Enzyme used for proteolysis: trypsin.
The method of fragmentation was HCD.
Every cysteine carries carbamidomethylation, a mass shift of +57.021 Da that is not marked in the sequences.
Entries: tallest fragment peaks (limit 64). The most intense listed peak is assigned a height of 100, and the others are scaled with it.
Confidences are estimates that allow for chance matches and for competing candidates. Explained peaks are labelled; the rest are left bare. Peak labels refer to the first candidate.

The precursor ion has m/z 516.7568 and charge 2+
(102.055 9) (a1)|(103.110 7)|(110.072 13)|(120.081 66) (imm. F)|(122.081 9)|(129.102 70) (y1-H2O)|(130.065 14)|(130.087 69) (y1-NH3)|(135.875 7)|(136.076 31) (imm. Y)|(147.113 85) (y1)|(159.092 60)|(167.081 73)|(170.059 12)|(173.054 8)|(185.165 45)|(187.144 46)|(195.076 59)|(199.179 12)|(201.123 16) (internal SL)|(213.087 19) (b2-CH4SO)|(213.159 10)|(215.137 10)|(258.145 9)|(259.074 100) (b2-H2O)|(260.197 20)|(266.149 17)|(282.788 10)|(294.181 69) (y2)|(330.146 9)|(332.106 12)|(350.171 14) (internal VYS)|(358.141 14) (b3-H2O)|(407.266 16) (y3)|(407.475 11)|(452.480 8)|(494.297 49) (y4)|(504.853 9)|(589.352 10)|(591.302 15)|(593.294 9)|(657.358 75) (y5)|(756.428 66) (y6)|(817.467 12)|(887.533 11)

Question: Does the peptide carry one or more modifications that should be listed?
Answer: Yes - oxidation on M2.

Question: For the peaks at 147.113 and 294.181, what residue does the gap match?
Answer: The gap amounts to 147.068; the matching residue is phenylalanine (F) at residue mass 147.068.

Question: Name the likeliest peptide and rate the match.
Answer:
- EM[Oxidation]VYSLFK, near certain, 99%